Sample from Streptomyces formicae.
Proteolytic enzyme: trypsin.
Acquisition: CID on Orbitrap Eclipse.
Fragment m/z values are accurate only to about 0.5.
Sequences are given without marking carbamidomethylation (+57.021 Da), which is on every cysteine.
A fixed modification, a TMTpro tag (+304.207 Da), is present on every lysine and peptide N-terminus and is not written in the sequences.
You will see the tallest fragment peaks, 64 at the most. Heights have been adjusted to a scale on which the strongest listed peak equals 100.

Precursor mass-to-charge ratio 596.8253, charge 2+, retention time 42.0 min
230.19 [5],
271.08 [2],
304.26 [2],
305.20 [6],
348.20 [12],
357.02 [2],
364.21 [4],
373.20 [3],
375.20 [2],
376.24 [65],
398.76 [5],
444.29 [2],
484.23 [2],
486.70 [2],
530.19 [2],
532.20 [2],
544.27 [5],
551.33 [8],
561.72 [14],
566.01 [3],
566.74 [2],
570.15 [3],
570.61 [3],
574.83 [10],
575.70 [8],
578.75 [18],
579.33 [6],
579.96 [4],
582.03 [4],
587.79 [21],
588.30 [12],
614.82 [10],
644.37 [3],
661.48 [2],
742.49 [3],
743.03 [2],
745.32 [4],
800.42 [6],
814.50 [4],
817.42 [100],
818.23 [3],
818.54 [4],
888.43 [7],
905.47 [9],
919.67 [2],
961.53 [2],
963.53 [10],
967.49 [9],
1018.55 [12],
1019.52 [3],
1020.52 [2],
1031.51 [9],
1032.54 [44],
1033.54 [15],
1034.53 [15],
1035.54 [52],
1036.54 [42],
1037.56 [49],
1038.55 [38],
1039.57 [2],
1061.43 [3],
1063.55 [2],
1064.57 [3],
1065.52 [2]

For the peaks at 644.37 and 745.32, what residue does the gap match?
Subtraction gives 100.95, which matches the residue mass of threonine (T) (101.05).

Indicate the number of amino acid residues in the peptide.
The peptide is 8 residues long.

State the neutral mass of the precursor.
M = (m/z − 1.00728) × 2 = 1191.636 Da.

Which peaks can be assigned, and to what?
- y7, 817.42
- b1 +A, 376.24
- b4 +PGN, 644.37
- b5 +T, 745.32
- b6 +C, 905.47
- b7 +L, 1018.55
- y4-NH3, 532.20
- y7-NH3, 800.42
- b6-NH3, 888.43
- a1, 348.20
- prec-H2O++, 587.79
- y7 13C, 818.23
- b7 13C, 1019.52

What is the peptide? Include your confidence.
APGNTCLR
Confidence: 99%

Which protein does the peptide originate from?
NrtR-regulated ADP-ribosyl-glycohydrolase DraG (KY5_1666c, A0A291Q5G8), residues 96 to 103.

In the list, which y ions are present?
y7.

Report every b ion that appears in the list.
b1, b4, b5, b6 and b7.

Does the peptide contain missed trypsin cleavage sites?
No site was missed.